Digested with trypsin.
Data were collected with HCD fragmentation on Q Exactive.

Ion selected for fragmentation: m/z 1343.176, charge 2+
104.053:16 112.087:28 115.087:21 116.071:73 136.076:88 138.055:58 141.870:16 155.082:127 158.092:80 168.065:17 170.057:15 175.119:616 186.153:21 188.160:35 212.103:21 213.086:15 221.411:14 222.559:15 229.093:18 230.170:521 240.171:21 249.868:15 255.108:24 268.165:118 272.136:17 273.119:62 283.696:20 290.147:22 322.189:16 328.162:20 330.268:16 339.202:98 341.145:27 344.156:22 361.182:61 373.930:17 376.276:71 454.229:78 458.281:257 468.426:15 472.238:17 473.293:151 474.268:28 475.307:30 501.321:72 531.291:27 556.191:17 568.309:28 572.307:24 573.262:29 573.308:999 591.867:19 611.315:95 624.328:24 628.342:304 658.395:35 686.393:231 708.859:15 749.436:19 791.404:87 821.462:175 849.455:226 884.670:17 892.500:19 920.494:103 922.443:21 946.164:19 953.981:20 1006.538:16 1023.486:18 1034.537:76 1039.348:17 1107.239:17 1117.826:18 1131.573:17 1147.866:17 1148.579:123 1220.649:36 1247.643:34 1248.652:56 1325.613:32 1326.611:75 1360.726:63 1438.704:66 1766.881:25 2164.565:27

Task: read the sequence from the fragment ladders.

Charge 2+ and m/z 1343.176 put the neutral mass of the precursor at 2684.337 Da.

y series, read from the C-terminus, beginning at water plus a proton (19.018):
y1 175.119: +156.101 = R
y2 290.147: +115.028 = D
y3 361.182: +71.035 = A
y4 474.268: +113.086 = L/I
y5 531.291: +57.023 = G
y6 628.342: +97.051 = P
y7 791.404: +163.062 = Y
y8 922.443: +131.039 = M
y9 1023.486: +101.043 = T
y(n) 1325.613: +302.127 = an open gap
y(n) 1438.704: +113.091 = L/I
MH+ - last y ion: 1246.64 = an open gap

Stepping through the b ions from the N-terminus, beginning from a proton (1.007):
b(n) 458.281: +457.274 = perhaps D + L/I, or E + V, or M + P, after taking off the terminal +229.16 (order unknown)
b(n) 573.308: +115.027 = D
b(n) 686.393: +113.085 = L/I
b(n) 849.455: +163.062 = Y
b(n) 920.494: +71.039 = A
b(n) 1034.537: +114.043 = N
b(n) 1148.579: +114.042 = N
b(n) 1247.643: +99.064 = V
b(n) 1360.726: +113.083 = L/I

So far the sequence reads (457.274 Da)DLYANNVL(302.127 Da)TMYPGLADR, with masses in place of the unread parts. Leu and Ile weigh the same, so both are written L.

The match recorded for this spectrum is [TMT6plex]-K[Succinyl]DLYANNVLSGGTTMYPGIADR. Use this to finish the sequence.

Gap 457.274 -> [TMT6plex]-K[Succinyl] (457.274)
Gap 302.127 -> SGGT (302.123)
Total: 2684.332 Da calculated, 2684.337 Da from the precursor.

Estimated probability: 0.90
Fragment ions:
imm(M) 104.053
imm(R-NH3) 112.087
imm(Y) 136.076
int PG 155.082
y1-NH3 158.092
y1 175.119
int NN 229.093
tag ion 230.170
int PGI 268.165
y2-H2O 272.136
y2-NH3 273.119
y2 290.147
int NNV 328.162
int PGIA 339.202
y3-NH3 344.156
y3 361.182
int PGIAD 454.229
b1 458.281
y4 474.268
y5 531.291
b2 573.308
y6-NH3 611.315
y6 628.342
a3 658.395
b3 686.393
y7 791.404
a4 821.462
b4 849.455
a5 892.500
b5 920.494
y8 922.443
a6 1006.538
y9 1023.486
b6 1034.537
b7 1148.579
b8 1247.643
y13 1325.613
b9 1360.726
y14 1438.704